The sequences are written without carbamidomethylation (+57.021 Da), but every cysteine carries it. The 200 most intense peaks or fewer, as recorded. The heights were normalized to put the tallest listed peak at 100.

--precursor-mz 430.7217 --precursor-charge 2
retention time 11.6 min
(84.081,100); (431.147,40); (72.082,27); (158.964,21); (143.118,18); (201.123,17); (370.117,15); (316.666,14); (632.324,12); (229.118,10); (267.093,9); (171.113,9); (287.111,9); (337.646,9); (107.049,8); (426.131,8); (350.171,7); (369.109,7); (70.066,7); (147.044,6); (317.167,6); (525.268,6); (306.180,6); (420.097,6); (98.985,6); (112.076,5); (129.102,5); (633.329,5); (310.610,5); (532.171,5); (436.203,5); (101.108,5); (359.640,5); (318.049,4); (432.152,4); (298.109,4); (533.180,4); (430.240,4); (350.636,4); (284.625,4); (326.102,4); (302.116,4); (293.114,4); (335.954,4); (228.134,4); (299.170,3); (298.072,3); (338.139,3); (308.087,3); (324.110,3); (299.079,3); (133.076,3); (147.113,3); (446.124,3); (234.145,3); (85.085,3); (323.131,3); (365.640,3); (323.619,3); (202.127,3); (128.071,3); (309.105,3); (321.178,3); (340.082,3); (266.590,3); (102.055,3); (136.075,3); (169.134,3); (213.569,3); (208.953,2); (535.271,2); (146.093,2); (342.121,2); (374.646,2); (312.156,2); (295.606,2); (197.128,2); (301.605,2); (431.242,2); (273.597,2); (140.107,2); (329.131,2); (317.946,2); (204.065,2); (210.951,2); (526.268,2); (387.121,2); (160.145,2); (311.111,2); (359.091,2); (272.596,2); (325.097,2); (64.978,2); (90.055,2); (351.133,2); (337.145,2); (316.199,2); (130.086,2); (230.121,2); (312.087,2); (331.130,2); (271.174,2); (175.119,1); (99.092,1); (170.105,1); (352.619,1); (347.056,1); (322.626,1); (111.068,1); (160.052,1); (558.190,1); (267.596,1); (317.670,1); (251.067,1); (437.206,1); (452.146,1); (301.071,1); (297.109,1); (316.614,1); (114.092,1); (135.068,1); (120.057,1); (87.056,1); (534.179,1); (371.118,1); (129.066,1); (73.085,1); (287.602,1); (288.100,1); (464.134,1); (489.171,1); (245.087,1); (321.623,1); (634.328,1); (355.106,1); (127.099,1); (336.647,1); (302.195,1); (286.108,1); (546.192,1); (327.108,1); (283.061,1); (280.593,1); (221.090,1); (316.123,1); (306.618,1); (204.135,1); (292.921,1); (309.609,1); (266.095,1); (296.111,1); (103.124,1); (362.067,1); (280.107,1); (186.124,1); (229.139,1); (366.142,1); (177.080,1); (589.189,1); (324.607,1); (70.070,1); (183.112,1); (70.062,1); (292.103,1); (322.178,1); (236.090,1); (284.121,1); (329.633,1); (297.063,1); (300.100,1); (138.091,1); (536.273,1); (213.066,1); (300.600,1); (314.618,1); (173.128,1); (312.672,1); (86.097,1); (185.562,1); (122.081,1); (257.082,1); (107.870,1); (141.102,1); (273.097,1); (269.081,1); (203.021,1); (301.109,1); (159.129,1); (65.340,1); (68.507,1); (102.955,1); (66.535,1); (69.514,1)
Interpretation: VEPVDSSK
Posterior probability: 0.99
Molecular formula: C36H61N9O15
Monoisotopic mass: 859.4287 Da
Precursor mass error: +0.2 ppm
Backbone bonds with an ion: 6 of 7
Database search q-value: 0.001
Measured neutral mass: 859.429 Da
Residues the ladder does not order: V1-E2
Matched peaks: imm. K-NH3 (84.081) | imm. V (72.082) | a2 (201.123) | y6 2+ (316.666) | y6 (632.324) | b2 (229.118) | imm. P (70.066) | y6 2+ iso1 (317.167) | y1-H2O (129.102) | y6 iso1 (633.329) | y4 (436.203) | imm. K (101.108) | y1 (147.113) | y2 (234.145) | imm. K-NH3 iso1 (85.085) | a2 iso1 (202.127) | y3 (321.178) | imm. E (102.055) | y5 (535.271) | y1-NH3 (130.086) | b2 iso1 (230.121) | y6 2+ iso2 (317.670) | y4 iso1 (437.206) | imm. V iso1 (73.085) | y6 iso2 (634.328) | y3 iso1 (322.178) | y5 iso1 (536.273)

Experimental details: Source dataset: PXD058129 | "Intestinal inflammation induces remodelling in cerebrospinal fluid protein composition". The sample was obtained from Mus musculus. Mice with colitis induced by dextran sodium sulfate were compared with control mice to test how peripheral intestinal inflammation changes cerebrospinal fluid protein composition. Label-free proteomics was run on single-animal CSF samples. Experimental condition: material: cerebrospinal fluid; extract: ENRICH-iST bead enrichment. Proteolysis: trypsin. MS instrument: Q Exactive.